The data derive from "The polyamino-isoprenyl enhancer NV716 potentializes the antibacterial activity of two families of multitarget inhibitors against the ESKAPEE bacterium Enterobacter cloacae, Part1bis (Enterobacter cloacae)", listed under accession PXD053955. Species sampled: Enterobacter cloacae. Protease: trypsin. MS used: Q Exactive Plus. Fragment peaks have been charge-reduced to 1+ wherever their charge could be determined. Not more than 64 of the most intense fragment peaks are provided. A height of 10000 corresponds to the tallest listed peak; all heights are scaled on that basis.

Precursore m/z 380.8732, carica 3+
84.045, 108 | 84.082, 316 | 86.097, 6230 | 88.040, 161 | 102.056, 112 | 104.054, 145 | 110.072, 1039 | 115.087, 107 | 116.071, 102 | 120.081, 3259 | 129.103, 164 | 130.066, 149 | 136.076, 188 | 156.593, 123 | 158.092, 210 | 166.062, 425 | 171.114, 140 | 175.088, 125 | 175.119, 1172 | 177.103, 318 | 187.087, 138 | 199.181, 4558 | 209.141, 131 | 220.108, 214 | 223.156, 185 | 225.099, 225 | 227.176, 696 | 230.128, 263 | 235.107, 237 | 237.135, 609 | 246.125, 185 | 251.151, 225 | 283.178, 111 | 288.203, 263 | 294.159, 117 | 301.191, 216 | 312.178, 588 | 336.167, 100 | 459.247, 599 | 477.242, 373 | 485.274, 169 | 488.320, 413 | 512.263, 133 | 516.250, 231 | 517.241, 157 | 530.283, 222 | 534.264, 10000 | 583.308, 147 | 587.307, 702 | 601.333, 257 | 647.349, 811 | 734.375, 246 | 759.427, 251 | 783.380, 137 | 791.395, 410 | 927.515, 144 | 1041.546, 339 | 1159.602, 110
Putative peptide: VHLGFGAFHR
Match confidence: very high
Calculated monoisotopic mass: 1139.5988 Da
Error: -0.9 ppm
Share of listed intensity explained: 43%
Measured neutral mass: 1139.598 Da
Termini: one end was not made by the enzyme
Annotated peaks: Imm-L/I at 86.097; Imm-H at 110.072; Imm-F at 120.081; y2++ at 156.593; y1-NH3 at 158.092; int LG at 171.114; y1 at 175.119; a2 at 209.141; int HL-CO at 223.156; y3++ at 230.128; b2 at 237.135; int HL at 251.151; y5++ at 294.159; y2 at 312.178; y3 at 459.247; y4 at 530.283; y5 at 587.307; y6 at 734.375; y7 at 791.395; y9 at 1041.546